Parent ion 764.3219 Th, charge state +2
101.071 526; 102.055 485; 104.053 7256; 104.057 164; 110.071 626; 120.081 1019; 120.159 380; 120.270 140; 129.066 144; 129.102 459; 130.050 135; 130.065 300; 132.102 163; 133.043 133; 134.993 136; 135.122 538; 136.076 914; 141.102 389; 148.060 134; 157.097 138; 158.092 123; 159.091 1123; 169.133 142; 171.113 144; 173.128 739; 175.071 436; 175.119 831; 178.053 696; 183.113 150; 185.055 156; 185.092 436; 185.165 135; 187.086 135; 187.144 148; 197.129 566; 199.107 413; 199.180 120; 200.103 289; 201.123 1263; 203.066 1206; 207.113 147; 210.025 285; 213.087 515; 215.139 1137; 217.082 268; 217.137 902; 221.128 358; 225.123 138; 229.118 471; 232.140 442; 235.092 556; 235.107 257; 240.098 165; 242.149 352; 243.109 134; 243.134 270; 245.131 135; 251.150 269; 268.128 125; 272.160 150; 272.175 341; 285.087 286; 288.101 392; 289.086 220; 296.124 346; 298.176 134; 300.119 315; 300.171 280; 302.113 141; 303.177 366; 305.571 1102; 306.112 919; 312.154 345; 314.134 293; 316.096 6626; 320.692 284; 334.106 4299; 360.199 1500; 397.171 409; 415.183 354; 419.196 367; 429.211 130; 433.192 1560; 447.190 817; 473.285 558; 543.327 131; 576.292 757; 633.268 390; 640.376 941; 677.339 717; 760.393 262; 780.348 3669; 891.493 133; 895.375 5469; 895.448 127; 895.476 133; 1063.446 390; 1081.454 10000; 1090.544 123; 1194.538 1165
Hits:
#1 DSMIWDCTCIGAGR - very strong
Elemental formula: C62H98N18O21S3
Calculated monoisotopic mass: 1526.6316 Da
Precursor error: -1.5 ppm
Matched intensity: 68%
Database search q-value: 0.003
Neutral mass: 1526.629 Da
Order taken from the database: D1-S2
Labelled peaks:
101.071	int(GA-CO)
104.053	imm. M
129.066	int(GA)
158.092	y1-NH3
159.091	imm. W
171.113	int(IG)
175.071	a2
175.119	y1
185.055	b2-H2O
203.066	b2
217.137	int(MI-CO)
232.140	y2
242.149	int(IGA)
245.131	int(MI)
272.175	int(IW-CO)
300.171	int(IW)
302.113	int(WD)
303.177	y3
306.112	a3
316.096	b3-H2O
334.106	b3
360.199	y4
419.196	a4
447.190	b4
473.285	y5
576.292	y6
633.268	b5
677.339	y7
780.348	y8
895.375	y9
1063.446	y10-H2O
1081.454	y10
1194.538	y11

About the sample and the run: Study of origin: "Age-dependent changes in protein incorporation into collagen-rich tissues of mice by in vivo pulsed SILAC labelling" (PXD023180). The sample is from Mus musculus. Sample details: treatment: pulsed SILAC heavy lysine diet. Cleavage enzyme: trypsin. Method used for fragmentation: HCD.